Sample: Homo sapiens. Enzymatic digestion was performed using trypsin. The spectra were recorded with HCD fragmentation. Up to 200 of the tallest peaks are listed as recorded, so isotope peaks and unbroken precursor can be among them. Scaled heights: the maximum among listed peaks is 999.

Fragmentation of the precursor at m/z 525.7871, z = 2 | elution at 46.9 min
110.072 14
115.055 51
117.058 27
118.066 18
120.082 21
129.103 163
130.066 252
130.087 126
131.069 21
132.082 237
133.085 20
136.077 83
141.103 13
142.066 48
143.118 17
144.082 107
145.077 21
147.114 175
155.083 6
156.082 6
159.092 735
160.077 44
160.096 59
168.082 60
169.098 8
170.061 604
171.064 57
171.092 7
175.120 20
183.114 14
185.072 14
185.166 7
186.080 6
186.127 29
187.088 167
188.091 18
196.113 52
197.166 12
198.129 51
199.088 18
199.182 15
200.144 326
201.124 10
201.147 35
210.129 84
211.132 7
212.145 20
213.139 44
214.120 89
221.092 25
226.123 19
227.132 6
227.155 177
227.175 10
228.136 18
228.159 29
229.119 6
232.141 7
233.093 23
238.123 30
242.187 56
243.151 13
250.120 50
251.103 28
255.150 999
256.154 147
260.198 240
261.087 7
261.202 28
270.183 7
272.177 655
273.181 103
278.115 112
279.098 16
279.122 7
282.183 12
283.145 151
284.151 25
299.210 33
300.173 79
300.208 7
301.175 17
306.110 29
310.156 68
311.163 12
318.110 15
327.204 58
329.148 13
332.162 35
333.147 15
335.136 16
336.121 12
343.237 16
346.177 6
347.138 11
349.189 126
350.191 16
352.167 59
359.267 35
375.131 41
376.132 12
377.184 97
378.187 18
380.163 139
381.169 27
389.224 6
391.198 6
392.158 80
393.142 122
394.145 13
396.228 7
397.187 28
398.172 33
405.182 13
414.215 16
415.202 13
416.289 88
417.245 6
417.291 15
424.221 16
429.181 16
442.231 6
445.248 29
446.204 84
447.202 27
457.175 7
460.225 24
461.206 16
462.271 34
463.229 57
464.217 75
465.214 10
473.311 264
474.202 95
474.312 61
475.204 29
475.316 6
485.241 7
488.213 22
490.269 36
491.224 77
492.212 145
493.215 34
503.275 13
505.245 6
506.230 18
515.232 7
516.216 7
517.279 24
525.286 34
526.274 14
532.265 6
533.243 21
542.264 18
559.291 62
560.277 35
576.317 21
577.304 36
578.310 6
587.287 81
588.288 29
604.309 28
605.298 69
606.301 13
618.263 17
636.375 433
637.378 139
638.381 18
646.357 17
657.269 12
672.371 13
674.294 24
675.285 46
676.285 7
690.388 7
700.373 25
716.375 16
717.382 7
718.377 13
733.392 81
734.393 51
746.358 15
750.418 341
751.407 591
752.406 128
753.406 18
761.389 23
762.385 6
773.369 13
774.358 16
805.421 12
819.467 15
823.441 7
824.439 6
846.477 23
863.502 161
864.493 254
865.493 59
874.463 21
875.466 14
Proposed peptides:
* WLN[Deamidated]YGGVIK, probability 99%
PTMs: deamidation on N3 | Calculated monoisotopic mass: 1049.5546 Da | Mass error: +4.8 ppm | Explained intensity: 42% | Cleavages seen: 8 of 8 | From protein: DNA primase small subunit (PRIM1, P49642) | Position in protein: 29-37 | Taxon: Homo sapiens | Observed mass: 1049.560 Da | Stretches of unproven order: none
Annotated peaks: 147.11 -> y1, 260.20 -> y2, 359.27 -> y3, 416.29 -> y4, 473.31 -> y5, 636.38 -> y6, 751.41 -> y7, 864.49 -> y8, 300.17 -> b2, 415.20 -> b3, 129.10 -> y1-H2O, 130.09 -> y1-NH3, 242.19 -> y2-H2O, 397.19 -> b3-H2O, 398.17 -> b3-NH3, 618.26 -> b5-NH3, 674.29 -> b6-H2O, 675.29 -> b6-NH3, 773.37 -> b7-H2O, 272.18 -> a2, 517.28 -> parent-NH3++, 214.12 -> GGV internal, 270.18 -> GVI internal, 278.12 -> YGG internal, 327.20 -> GGVI internal, 336.12 -> N[Deamidated]YG internal, 377.18 -> YGGV internal, 393.14 -> N[Deamidated]YGG internal, 136.08 -> immonium Y, 159.09 -> immonium W, 160.10 -> immonium W M+1, 261.20 -> y2 M+1, 273.18 -> a2 M+1, 301.18 -> b2 M+1, 378.19 -> YGGV internal M+1, 394.15 -> N[Deamidated]YGG internal M+1, 417.29 -> y4 M+1, 474.31 -> y5 M+1, 475.32 -> y5 M+2, 637.38 -> y6 M+1, 638.38 -> y6 M+2, 676.29 -> b6-NH3 M+1, 752.41 -> y7 M+1, 753.41 -> y7 M+2, 865.49 -> y8 M+1